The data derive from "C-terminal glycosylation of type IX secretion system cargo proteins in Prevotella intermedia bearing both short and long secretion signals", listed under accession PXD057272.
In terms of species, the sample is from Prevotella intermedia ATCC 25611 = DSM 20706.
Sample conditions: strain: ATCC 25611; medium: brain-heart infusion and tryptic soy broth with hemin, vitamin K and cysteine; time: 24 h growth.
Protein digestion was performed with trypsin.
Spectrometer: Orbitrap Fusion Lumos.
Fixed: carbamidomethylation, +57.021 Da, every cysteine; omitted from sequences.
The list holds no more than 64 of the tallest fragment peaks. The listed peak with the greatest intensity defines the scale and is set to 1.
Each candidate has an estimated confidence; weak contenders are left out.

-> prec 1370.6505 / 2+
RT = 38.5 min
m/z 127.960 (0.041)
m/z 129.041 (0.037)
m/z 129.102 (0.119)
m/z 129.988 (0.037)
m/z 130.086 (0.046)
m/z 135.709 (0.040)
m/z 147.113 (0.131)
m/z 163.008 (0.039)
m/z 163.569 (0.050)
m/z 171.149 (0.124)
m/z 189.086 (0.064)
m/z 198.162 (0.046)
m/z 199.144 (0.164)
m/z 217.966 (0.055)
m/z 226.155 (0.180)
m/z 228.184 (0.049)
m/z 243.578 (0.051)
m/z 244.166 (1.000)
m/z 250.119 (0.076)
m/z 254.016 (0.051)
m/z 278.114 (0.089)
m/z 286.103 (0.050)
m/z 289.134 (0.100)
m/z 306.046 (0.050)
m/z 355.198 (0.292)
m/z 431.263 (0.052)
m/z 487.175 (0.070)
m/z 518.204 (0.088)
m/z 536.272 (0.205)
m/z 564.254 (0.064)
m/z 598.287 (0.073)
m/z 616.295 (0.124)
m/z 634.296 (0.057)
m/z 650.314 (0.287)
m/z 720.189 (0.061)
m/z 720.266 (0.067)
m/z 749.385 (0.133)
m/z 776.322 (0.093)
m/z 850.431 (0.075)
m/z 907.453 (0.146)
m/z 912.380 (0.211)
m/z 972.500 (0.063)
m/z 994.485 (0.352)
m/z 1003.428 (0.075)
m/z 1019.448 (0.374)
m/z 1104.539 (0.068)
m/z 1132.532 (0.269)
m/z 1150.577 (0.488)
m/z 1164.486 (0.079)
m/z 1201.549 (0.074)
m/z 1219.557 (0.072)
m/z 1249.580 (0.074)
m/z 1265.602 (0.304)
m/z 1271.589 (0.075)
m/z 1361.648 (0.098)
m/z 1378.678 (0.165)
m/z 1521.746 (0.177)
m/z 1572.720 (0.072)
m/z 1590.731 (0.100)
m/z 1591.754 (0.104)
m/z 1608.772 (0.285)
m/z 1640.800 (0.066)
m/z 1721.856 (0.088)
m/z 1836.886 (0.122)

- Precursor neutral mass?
  2739.286 Da, found by subtracting 1.00728 from the m/z and multiplying the difference by 2.

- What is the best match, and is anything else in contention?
  * VVTSDNCKDLSEIDGISGTVNYEPK [99%]

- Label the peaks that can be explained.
  - 129.102: y1-18
- 130.086: y1-17
- 147.113: y1
- 171.149: a2
- 189.086: TS internal
- 199.144: b2
- 226.155: y2-18
- 244.166: y2
- 250.119: NY-28 internal
- 278.114: NY internal
- 289.134: CK internal
- 355.198: y3-18
- 518.204: DNCK internal
- 536.272: y4
- 598.287: b6-18
- 616.295: b6
- 650.314: y5
- 749.385: y6
- 776.322: b7
- 850.431: y7
- 907.453: y8
- 994.485: y9
- 1019.448: b9
- 1104.539: a10
- 1132.532: b10
- 1201.549: b11-18
- 1219.557: b11
- 1271.589: y23^2
- 1361.648: prec-18^2
- 1521.746: y14
- 1591.754: y15-17
- 1608.772: y15
- 1721.856: y16
- 1836.886: y17

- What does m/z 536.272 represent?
  m/z 536.272 is labelled y4, which refers to the last 4 residues (YEPK), charge 1+.

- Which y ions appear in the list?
  y1, y2, y4, y5, y6, y7, y8, y9, y14, y15, y16, y17 and y23.

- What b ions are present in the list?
  b2, b6, b7, b9, b10 and b11.

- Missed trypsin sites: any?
  1; cleavage was missed after K8.